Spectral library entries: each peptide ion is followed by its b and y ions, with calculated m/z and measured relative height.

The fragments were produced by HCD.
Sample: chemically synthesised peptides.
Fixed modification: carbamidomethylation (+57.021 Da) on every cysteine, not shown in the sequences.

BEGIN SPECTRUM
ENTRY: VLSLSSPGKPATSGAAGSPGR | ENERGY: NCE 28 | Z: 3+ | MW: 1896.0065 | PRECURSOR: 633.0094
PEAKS
175.12 <33> = y1
213.16 <364> = b2
300.19 <240> = b3
329.19 <69> = y3
413.28 <41> = b4
416.23 <43> = y4
473.25 <371> = y5
500.31 <27> = b5
514.76 <81> = y12^2+
544.28 <245> = y6
578.81 <35> = y13^2+
607.32 <73> = y14^2+
615.32 <132> = y7
655.84 <683> = y15^2+
672.34 <167> = y8
699.36 <359> = y16^2+
742.88 <733> = y17^2+
759.37 <108> = y9
799.42 <257> = y18^2+
842.93 <999> = y19^2+
860.42 <50> = y10
899.48 <67> = y20^2+
1028.51 <317> = y12
END SPECTRUM

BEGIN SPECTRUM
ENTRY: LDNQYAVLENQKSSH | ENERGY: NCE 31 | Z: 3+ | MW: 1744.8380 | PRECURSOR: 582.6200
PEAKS
156.08 <579> = y1
229.12 <553> = b2
243.11 <592> = y2
293.65 <16> = y5^2+
330.14 <247> = y3
343.16 <214> = b3
350.67 <102> = y6^2+
415.19 <162> = y7^2+
458.24 <231> = y4
471.22 <179> = b4
471.74 <747> = y8^2+
521.27 <510> = y9^2+
556.79 <999> = y10^2+
586.29 <105> = y5
634.28 <79> = b5
638.32 <903> = y11^2+
700.34 <417> = y6
702.35 <154> = y12^2+
705.32 <58> = b6
759.37 <336> = y13^2+
804.39 <49> = b7
816.88 <397> = y14^2+
829.38 <515> = y7
942.46 <575> = y8
1041.53 <217> = y9
1112.57 <224> = y10
1275.63 <104> = y11
1403.69 <9> = y12
END SPECTRUM

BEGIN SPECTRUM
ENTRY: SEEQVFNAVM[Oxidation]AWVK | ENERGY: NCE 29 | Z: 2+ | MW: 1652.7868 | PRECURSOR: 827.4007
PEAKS
147.11 <134> = y1
217.08 <419> = b2
246.18 <151> = y2
346.12 <258> = b3
432.26 <151> = y3
467.74 <7> = y8^2+
474.18 <411> = b4
503.30 <172> = y4
541.28 <11> = y9^2+
573.25 <238> = b5
650.33 <245> = y5
720.32 <58> = b6
749.40 <228> = y6
820.44 <233> = y7
905.40 <55> = b8
934.48 <448> = y8
1004.47 <24> = b9
1081.55 <999> = y9
1180.62 <298> = y10
1222.54 <7> = b11
1308.68 <58> = y11
1408.62 <7> = b12
1437.72 <20> = y12
END SPECTRUM

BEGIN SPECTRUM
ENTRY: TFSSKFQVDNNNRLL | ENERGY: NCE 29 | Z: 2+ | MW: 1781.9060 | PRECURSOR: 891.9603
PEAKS
249.12 <282> = b2
336.16 <90> = b3
401.29 <41> = y3
423.19 <56> = b4
515.33 <65> = y4
551.28 <140> = b5
629.37 <74> = y5
680.87 <185> = y11^2+
698.35 <208> = b6
724.39 <203> = y12^2+
743.42 <438> = y6
767.90 <481> = y13^2+
769.87 <164> = b13^2+
826.41 <260> = b7
826.41 <260> = b14^2+
841.44 <142> = y14^2+
858.44 <504> = y7
925.48 <123> = b8
957.51 <424> = y8
1040.50 <115> = b9
1085.57 <589> = y9
1232.64 <999> = y10
1360.73 <116> = y11
1447.77 <95> = y12
1534.80 <166> = y13
END SPECTRUM

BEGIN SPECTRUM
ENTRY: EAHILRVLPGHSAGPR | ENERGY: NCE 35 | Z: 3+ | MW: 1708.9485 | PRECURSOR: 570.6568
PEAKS
175.12 <119> = y1
201.09 <16> = b2
272.17 <77> = y2
312.66 <315> = y6^2+
329.19 <106> = y3
338.15 <361> = b3
341.17 <54> = y7^2+
360.71 <303> = b6^2+
389.70 <383> = y8^2+
400.23 <292> = y4
410.25 <175> = b7^2+
446.24 <26> = y9^2+
451.23 <65> = b4
466.79 <98> = b8^2+
487.26 <807> = y5
515.31 <9> = b9^2+
543.82 <14> = b10^2+
564.31 <33> = b5
573.83 <117> = y11^2+
612.35 <18> = b11^2+
624.32 <148> = y6
630.37 <688> = y12^2+
655.87 <12> = b12^2+
681.34 <287> = y7
686.91 <999> = y13^2+
720.42 <73> = b6
755.44 <283> = y14^2+
778.40 <926> = y8
790.96 <42> = y15^2+
819.48 <82> = b7
891.48 <71> = y9
932.57 <129> = b8
990.55 <66> = y10
1086.64 <135> = b10
END SPECTRUM

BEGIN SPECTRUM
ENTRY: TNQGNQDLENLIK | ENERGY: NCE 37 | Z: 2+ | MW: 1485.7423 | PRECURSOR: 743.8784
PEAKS
147.11 <896> = y1
216.10 <999> = b2
260.20 <805> = y2
344.16 <181> = b3
365.23 <7> = y6^2+
373.28 <276> = y3
401.18 <88> = b4
487.32 <625> = y4
515.22 <48> = b5
616.37 <440> = y5
643.28 <25> = b6
729.45 <358> = y6
758.31 <29> = b7
844.48 <329> = y7
871.39 <14> = b8
972.54 <123> = y8
1086.58 <97> = y9
1114.48 <8> = b10
1143.60 <260> = y10
1271.66 <22> = y11
END SPECTRUM

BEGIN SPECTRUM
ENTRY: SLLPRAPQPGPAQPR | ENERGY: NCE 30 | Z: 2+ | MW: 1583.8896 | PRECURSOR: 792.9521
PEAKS
175.12 <551> = y1
201.12 <722> = b2
272.17 <468> = y2
509.78 <149> = y10^2+
567.36 <490> = b5
636.35 <897> = y12^2+
638.40 <175> = b6
722.39 <852> = y7
863.51 <798> = b8
947.51 <999> = y9
1017.58 <252> = b10
1018.54 <644> = y10
1313.73 <682> = b13
END SPECTRUM

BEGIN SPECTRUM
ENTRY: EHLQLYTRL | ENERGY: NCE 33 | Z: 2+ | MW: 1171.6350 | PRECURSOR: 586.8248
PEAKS
132.10 <5> = y1
267.11 <944> = b2
288.20 <35> = y2
380.19 <349> = b3
389.25 <101> = y3
453.77 <3> = y7^2+
508.25 <62> = b4
521.28 <69> = b8^2+
522.30 <254> = y8^2+
552.31 <400> = y4
621.34 <33> = b5
665.40 <427> = y5
784.40 <9> = b6
793.46 <999> = y6
906.54 <950> = y7
1043.60 <7> = y8
END SPECTRUM

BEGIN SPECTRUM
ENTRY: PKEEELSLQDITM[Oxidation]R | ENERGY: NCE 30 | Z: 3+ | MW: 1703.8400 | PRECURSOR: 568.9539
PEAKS
175.12 <95> = y1
212.10 <28> = y3^2+
226.15 <144> = b2
268.65 <33> = y4^2+
307.15 <21> = b5^2+
322.15 <82> = y2
326.16 <24> = y5^2+
355.20 <54> = b3
363.69 <70> = b6^2+
390.19 <142> = y6^2+
407.20 <106> = b7^2+
423.20 <640> = y3
446.73 <86> = y7^2+
463.75 <73> = b8^2+
484.24 <71> = b4
490.25 <16> = y8^2+
527.77 <76> = b9^2+
536.29 <327> = y4
585.29 <245> = b10^2+
613.28 <137> = b5
651.31 <999> = y5
692.35 <19> = b12^2+
726.37 <281> = b6
779.37 <616> = y6
804.40 <24> = y13^2+
813.40 <573> = b7
892.46 <131> = y7
926.48 <238> = b8
979.49 <57> = y8
1054.54 <25> = b9
1169.57 <58> = b10
END SPECTRUM

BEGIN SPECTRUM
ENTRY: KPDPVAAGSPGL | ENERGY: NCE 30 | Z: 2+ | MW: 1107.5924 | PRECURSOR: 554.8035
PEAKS
132.10 <27> = y1
189.12 <15> = y2
226.15 <18> = b2
286.18 <999> = y3
304.67 <2> = b6^2+
340.19 <9> = b7^2+
341.18 <37> = b3
368.70 <8> = b8^2+
373.21 <38> = y4
412.22 <28> = b9^2+
430.23 <7> = y5
460.75 <13> = b10^2+
489.26 <16> = b11^2+
501.27 <15> = y6
537.30 <46> = b5
572.30 <9> = y7
608.34 <45> = b6
679.38 <56> = b7
736.40 <46> = b8
768.43 <4> = y9
823.43 <451> = b9
883.45 <1> = y10
977.51 <42> = b11
END SPECTRUM

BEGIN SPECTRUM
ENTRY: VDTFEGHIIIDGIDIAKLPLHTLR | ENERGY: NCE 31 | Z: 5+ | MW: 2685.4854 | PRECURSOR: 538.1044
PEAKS
175.12 <52> = y1
215.10 <460> = b2
263.66 <132> = y4^2+
288.20 <23> = y2
316.15 <69> = b3
368.73 <167> = y6^2+
387.92 <132> = y10^3+
389.25 <173> = y3
425.27 <92> = y7^2+
426.26 <133> = y11^3+
463.96 <72> = y12^3+
482.96 <104> = y13^3+
489.32 <137> = y8^2+
521.31 <82> = y14^3+
524.83 <553> = y9^2+
526.31 <156> = y4
559.00 <68> = y15^3+
581.38 <247> = y10^2+
596.70 <52> = y16^3+
638.89 <878> = y11^2+
639.39 <703> = y5
680.08 <43> = y18^3+
695.43 <99> = y12^2+
699.08 <108> = y19^3+
723.94 <332> = y13^2+
736.45 <999> = y6
742.10 <168> = y20^3+
781.46 <464> = y14^2+
786.34 <34> = b7
791.12 <252> = y21^3+
838.00 <280> = y15^2+
849.53 <229> = y7
894.54 <176> = y16^2+
951.08 <68> = y17^2+
977.63 <96> = y8
1048.66 <72> = y9
END SPECTRUM

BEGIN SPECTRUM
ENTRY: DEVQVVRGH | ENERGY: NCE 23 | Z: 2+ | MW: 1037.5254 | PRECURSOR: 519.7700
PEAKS
156.08 <165> = y1
213.10 <166> = y2
245.08 <961> = b2
344.15 <424> = b3
348.20 <246> = y6^2+
369.20 <273> = y3
397.74 <999> = y7^2+
413.72 <6> = b7^2+
442.24 <10> = b8^2+
462.26 <201> = y8^2+
468.27 <611> = y4
472.20 <279> = b4
567.34 <680> = y5
571.27 <224> = b5
670.34 <48> = b6
695.39 <843> = y6
794.46 <183> = y7
826.44 <139> = b7
883.46 <130> = b8
END SPECTRUM